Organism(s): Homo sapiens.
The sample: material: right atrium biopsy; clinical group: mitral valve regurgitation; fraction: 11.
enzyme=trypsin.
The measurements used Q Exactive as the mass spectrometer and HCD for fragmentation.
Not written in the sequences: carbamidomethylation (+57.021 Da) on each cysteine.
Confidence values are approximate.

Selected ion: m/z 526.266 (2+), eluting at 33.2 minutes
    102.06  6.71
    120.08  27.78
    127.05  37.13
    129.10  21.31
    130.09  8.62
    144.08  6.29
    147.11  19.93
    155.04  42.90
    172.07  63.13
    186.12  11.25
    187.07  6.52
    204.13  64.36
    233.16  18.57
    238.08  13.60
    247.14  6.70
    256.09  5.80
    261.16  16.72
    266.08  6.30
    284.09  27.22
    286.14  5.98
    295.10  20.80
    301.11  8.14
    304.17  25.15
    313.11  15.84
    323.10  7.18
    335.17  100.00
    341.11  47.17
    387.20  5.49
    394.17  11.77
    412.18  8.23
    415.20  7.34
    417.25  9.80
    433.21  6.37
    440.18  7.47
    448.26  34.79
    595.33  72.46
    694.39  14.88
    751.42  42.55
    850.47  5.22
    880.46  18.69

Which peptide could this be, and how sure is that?
- GNEGVFIMGK (99%)

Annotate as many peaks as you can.
102.06 immonium E | 120.08 immonium F | 129.10 y1-H2O+ | 130.09 y1-NH3+ | 144.08 a2+ | 147.11 y1+ | 155.04 b2-NH3+ | 172.07 b2+ | 186.12 y2-H2O+ | 187.07 EG internal | 204.13 y2+ | 233.16 FI-CO internal | 247.14 VF internal | 261.16 FI internal | 284.09 b3-NH3+ | 286.14 EGV internal | 301.11 b3+ | 304.17 GVF internal | 335.17 y3+ | 341.11 b4-NH3+ | 417.25 GVFI internal | 433.21 EGVF internal | 440.18 b5-NH3+ | 448.26 y4+ | 595.33 y5+ | 694.39 y6+ | 751.42 y7+ | 880.46 y8+